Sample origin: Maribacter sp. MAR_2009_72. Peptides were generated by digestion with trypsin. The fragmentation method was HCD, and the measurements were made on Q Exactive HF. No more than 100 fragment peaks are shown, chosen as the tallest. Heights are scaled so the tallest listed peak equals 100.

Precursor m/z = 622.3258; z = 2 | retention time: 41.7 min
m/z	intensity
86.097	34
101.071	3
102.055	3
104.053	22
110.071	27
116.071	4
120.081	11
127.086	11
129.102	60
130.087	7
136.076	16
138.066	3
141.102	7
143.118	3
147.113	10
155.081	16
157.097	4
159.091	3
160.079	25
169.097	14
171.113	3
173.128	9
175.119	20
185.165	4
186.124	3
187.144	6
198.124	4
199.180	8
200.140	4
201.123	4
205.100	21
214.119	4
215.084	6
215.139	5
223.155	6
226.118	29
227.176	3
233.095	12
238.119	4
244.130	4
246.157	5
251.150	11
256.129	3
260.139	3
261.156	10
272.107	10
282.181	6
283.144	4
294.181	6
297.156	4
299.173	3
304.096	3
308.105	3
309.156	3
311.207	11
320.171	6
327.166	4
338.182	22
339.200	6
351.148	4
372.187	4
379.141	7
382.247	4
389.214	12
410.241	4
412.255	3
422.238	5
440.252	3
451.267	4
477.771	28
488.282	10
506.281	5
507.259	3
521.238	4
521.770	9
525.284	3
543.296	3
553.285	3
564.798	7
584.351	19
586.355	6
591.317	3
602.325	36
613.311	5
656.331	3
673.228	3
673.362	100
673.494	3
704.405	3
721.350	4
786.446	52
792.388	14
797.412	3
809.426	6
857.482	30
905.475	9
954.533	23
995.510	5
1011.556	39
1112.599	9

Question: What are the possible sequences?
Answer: MTGPALANVE(+14.02)AR
How sure: 90%

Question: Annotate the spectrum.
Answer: 86.097: imm. L/I; 104.053: imm. M; 127.086: int(GP-CO); 141.102: int(PA-CO); 155.081: int(GP); 169.097: int(PA); 175.119: y1+; 186.124: int(NV-CO); 205.100: a2+; 214.119: int(NV); 215.084: b2-H2O+; 226.118: int(GPA); 233.095: b2+; 238.119: int(TGP-H2O); 246.157: y2+; 256.129: int(TGP); 272.107: b3-H2O+; 282.181: int(PAL); 299.173: int(LAN); 327.166: int(TGPA); 339.200: int(GPAL); 372.187: y3-NH3+; 389.214: y3+; 477.771: y9++; 488.282: y4+; 506.281: y10++; 553.285: b6-H2O+; 602.325: y5+; 656.331: y6-NH3+; 673.362: y6+; 786.446: y7+; 857.482: y8+; 954.533: y9+; 1011.556: y10+; 1112.599: y11+

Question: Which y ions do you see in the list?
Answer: y1, y2, y3, y4, y5, y6, y7, y8, y9, y10 and y11.

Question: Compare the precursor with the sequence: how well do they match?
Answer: The m/z calculates to 622.3268, so the error is -1.6 ppm.